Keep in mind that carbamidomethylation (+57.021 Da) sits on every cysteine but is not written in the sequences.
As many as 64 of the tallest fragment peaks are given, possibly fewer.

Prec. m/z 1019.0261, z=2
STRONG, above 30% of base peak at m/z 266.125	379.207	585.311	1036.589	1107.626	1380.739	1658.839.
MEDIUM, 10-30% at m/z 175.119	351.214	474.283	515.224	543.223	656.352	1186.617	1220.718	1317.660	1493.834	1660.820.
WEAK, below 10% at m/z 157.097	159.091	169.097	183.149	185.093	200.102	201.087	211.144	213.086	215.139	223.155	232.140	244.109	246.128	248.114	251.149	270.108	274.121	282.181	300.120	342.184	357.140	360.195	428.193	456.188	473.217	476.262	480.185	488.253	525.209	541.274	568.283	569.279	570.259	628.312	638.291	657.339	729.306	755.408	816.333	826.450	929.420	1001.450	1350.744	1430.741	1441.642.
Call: AGHIPMLMPTLQSADLWR (prob. 90%)
PTMs: none
Backbone bonds with an ion: 8 of 17
Protein match: Proline--tRNA ligase (proS, Q5LUD3)
Position in protein: 64-81
Species: Ruegeria pomeroyi
Neutral mass: 2036.038 Da
Fragment ions: 266.125: b3; 1658.839: y14; 379.207: b4; 1186.617: y10; 351.214: a4; 175.119: y1; 1317.660: y11; 474.283: y3; 342.184: int. IPM; 248.114: b3-H2O; 211.144: int. IP; 159.091: immonium W; 1430.741: y12; 223.155: int. HI-CO; 476.262: b5; 183.149: int. IP-CO; 251.149: int. HI; 215.139: int. TL
Another precursor seems to contribute: SPDGWLCLAPLAVAPGAQGR [z=2] - 185.093: b2; 232.140: y2; 300.120: b3; 357.140: b4; 543.223: b5; 585.311: y6; 816.333: b7; 826.450: y9; 929.420: b8; 1036.589: y11; 1107.626: y12; 1380.739: y14

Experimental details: Organisms in this study: Alteromonas macleodii and Ruegeria pomeroyi DSS-3. Experimental condition: strain: DSS-3; material: cells; medium: acetate. Proteins were cut into peptides with trypsin. The data come from Orbitrap Fusion.